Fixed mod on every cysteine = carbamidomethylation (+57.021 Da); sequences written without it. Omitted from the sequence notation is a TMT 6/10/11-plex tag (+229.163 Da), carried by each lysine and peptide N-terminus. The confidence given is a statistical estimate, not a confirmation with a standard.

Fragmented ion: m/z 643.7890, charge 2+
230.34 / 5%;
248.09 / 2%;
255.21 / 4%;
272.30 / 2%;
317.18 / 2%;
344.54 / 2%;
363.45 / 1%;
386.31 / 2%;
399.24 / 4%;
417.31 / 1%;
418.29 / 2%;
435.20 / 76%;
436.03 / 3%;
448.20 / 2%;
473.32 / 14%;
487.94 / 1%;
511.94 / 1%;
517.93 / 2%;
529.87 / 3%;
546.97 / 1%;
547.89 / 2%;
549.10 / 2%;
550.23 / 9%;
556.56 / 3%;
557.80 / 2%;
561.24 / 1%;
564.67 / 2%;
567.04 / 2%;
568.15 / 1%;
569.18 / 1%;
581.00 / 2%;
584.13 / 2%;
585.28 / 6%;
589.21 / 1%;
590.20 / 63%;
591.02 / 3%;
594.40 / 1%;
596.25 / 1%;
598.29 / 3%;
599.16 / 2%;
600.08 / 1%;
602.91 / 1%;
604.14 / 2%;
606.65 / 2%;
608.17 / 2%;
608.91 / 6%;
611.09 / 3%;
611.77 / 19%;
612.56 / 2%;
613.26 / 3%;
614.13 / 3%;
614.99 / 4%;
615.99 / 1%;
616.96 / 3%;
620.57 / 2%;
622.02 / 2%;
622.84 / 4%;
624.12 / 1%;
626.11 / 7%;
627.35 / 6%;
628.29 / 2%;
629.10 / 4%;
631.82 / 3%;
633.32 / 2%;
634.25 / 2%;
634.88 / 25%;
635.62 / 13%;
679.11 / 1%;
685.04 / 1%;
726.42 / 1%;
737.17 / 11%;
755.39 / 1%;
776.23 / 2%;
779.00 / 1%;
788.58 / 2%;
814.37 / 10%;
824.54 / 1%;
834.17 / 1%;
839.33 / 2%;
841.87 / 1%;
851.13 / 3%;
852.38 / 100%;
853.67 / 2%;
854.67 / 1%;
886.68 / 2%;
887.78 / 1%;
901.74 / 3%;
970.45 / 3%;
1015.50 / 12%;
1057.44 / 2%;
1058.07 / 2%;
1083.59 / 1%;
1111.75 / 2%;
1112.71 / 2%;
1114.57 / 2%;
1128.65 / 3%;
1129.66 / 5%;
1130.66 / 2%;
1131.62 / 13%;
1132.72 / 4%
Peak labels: y2 +PR (272.30), y3 +Y (435.20), y4 +D (550.23), y6 +CE (839.33), y7 +M (970.45), b3 +SMC (608.17), b4 +E (737.17), b5 +D (852.38), b6 +Y (1015.50), y2-NH3 (255.21), b3-H2O (590.20), prec-H2O++ (634.88), prec-NH3++ (635.62), y3 isotope (436.03), b3-H2O isotope (591.02)
Proposed peptides:
1. SMCEDYPR, 99%
Formula: C50[13C]4H84N13[15N]O18S2; Intensity explained: 58%; Cleavages seen: 6 of 7; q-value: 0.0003; Source protein: Citrate lyase alpha chain (PAPYR_9652, A0ABQ8U7X2); Position in protein: 357-364; Organism: Paratrimastix pyriformis; Residues the ladder does not order: P7-R8

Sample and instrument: The sample was sourced from Paratrimastix pyriformis. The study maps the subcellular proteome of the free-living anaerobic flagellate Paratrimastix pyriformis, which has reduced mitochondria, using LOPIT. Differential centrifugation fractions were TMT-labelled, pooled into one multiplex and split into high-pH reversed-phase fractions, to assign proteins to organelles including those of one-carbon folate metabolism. The proteins underwent trypsin digestion. Data were collected with CID fragmentation on Orbitrap Fusion. Fragment masses are of low resolution, good to about 0.5 m/z.